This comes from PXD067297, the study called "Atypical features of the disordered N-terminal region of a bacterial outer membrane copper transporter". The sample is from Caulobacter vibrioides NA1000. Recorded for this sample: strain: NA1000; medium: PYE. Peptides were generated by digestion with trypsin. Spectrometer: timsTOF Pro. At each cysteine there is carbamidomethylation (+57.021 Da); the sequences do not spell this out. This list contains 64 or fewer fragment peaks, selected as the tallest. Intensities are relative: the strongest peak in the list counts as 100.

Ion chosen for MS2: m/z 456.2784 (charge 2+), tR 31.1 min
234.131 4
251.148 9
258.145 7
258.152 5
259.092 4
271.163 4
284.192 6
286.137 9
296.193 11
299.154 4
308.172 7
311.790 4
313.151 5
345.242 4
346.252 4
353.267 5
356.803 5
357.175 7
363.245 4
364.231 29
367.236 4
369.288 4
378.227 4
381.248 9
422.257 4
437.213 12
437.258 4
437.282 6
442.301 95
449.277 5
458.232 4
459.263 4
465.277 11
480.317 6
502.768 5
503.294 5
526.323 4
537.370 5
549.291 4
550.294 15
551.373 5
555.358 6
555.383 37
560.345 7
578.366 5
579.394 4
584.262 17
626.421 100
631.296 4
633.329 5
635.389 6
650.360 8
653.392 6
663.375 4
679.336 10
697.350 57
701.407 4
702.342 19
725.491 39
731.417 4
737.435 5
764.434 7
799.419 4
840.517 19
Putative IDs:
1. ADVALPVVK | 99%
Molecular formula: C42H74N10O12 | Precursor error: -7.1 ppm | Backbone bonds with an ion: 5 of 8 | Species: Caulobacter vibrioides | Precursor neutral mass: 910.542 Da | Residues whose order the peaks leave open: P6-K9
Ions assigned: 442.301 y4 | 555.383 y5 | 626.421 y6 | 725.491 y7 | 363.245 y7^2+ | 840.517 y8 | 286.137 b3 | 357.175 b4 | 258.145 a3 | 296.193 PVV internal | 381.248 VALP internal